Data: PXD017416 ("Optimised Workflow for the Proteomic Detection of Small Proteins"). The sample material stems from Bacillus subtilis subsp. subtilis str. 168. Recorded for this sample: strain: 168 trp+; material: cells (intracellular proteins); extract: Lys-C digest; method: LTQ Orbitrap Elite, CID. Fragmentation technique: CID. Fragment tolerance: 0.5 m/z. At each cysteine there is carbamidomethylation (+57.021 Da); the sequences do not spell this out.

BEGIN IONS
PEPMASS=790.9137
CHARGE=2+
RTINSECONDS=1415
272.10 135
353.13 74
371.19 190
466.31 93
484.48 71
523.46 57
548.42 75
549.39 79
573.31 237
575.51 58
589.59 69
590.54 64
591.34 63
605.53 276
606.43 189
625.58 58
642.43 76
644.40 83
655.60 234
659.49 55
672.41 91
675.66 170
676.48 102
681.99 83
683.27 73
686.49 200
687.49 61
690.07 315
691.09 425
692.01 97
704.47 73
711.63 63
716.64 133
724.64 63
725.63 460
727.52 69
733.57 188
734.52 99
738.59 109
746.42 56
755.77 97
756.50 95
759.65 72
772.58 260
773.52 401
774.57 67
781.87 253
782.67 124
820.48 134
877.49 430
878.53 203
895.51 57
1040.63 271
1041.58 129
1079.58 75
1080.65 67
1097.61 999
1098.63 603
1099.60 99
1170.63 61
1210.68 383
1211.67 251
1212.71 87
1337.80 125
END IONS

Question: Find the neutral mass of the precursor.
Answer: 1579.813 Da = 2 × (m/z − 1.00728).

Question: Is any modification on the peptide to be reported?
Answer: None.

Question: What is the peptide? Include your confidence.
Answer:
1. TVAVIGYGSQGHAHAL	0.99

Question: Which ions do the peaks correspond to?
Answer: 548.42 -> y5, 605.53 -> y6 +G, 733.57 -> y7 +Q, 820.48 -> y8 +S, 877.49 -> y9 +G, 1040.63 -> y10 +Y, 1097.61 -> y11 +G, 549.39 -> y11^2+, 1210.68 -> y12 +I, 655.60 -> y13^2+ +V, 691.09 -> y14^2+ +A, 272.10 -> b3 +TVA, 371.19 -> b4 +V, 484.48 -> b5 +I, 704.47 -> b7 +GY, 1170.63 -> b12, 690.07 -> b14^2+ +AH, 725.63 -> b15^2+ +A, 1079.58 -> y11-18, 353.13 -> b4-18, 466.31 -> b5-18, 523.46 -> b6-18, 686.49 -> b7-18, 781.87 -> p-18^2+, 687.49 -> b7-18 M+1, 734.52 -> y7 M+1, 878.53 -> y9 M+1, 1041.58 -> y10 M+1, 1098.63 -> y11 M+1, 1211.67 -> y12 M+1

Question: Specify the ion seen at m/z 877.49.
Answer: The ion y9 gives the peak at m/z 877.49; it corresponds to the last 9 residues (GSQGHAHAL), charge 1+.

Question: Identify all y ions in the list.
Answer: y5, y6, y7, y8, y9, y10, y11, y12, y13 and y14.